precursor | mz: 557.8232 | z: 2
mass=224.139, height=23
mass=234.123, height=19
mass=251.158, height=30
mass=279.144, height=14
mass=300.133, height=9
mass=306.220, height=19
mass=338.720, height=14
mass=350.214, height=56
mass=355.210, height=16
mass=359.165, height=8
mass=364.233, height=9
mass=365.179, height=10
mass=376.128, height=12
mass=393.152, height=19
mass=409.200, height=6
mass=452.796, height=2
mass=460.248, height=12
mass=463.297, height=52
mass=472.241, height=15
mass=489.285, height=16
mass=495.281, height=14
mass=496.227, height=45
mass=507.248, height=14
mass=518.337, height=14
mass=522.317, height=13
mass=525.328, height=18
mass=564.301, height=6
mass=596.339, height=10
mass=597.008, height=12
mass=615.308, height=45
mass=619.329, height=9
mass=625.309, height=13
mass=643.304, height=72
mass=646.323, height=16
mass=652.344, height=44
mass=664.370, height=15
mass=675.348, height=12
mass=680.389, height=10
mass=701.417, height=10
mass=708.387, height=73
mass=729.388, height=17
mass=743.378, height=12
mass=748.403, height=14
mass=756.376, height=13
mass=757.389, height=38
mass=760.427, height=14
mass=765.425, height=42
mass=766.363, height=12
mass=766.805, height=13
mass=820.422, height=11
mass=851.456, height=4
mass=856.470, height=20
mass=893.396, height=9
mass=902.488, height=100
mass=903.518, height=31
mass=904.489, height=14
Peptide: VIHIMNFLK [95%]
Molecular formula: C53H87N13O11S
Theoretical neutral mass: 1113.6369 Da
Precursor error: -4.5 ppm
Matched intensity: 37%
From protein: Cystatin E2 (Cstdc2, Q9D264)
Position in protein: 60-68
Taxon: Mus musculus
Observed mass: 1113.632 Da
Stretches of unproven order: V1-I2, M5-N6, F7-K9
Annotated peaks:
y7	902.49
b6	708.39
b3	350.21
b4	463.30
internal HIMN	496.23
y5	652.34
y6	765.43
y6-NH3	748.40
a6	680.39
internal IHI	364.23

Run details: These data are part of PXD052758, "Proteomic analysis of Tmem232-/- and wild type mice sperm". Species sampled: Mus musculus. Experimental condition: material: sperm from caudal epididymis; time: 8 weeks old; multiplexed genotypes: Tmem232 knockout and wild type. Cleavage enzyme: trypsin. Instrument used: timsTOF Pro. Fragment peaks have been charge-reduced to 1+ wherever their charge could be determined.